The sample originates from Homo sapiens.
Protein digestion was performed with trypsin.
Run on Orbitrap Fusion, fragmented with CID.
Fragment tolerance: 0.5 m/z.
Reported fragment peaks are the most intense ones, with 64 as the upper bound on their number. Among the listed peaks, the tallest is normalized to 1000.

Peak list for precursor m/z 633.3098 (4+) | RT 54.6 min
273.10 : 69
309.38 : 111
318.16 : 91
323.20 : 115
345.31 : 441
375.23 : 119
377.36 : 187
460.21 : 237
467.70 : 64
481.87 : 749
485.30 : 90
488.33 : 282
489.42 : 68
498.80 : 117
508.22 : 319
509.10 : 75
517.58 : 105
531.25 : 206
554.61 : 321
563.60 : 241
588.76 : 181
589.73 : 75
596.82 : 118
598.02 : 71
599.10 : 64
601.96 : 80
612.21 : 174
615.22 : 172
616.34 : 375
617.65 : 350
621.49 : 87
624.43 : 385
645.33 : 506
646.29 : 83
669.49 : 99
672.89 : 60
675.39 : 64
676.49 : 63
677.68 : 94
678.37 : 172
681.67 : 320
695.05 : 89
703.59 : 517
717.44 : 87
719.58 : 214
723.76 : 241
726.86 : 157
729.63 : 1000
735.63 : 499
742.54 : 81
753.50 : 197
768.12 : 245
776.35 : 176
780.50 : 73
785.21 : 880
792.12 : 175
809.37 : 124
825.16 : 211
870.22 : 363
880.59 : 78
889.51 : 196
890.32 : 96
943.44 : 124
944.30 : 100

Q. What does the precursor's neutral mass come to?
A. Take the m/z, subtract 1.00728, multiply what remains by 4, and you get 2529.210 Da.

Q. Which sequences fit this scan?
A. [TMT6plex]-DYHFK[Acetyl]VDNDENEHQLSLR
Confidence in the match: 99%

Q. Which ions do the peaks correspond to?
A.
b3(2+): 323.20
b1: 345.31
y3: 375.23
y6(2+): 377.36
b5(2+): 481.87
y4: 488.33
y4+i: 489.42
y8(2+): 498.80
b2: 508.22
b2+i: 509.10
b6(2+): 531.25
y9(2+): 563.60
b7(2+): 588.76
y5: 616.34
b3: 645.33
b3+i: 646.29
b14(3+): 681.67
b9(2+): 703.59
y17(3+): 729.63
y12(2+): 735.63
y6: 753.50
b10(2+): 768.12
y13(2+): 785.21
b11(2+): 825.16
y14(2+): 870.22
b12-H2O(2+): 880.59
b12(2+): 889.51
y15(2+): 943.44

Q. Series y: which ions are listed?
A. y3, y4, y5, y6, y8, y9, y12, y13, y14, y15 and y17.

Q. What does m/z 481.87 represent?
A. m/z 481.87 is assigned as b5(2+), that is, the first 5 residues (DYHFK), charge 2+.

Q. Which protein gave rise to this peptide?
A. Nucleophosmin (NPM1, P06748), residues 28 to 45.

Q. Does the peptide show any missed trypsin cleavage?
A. Missed sites: 0.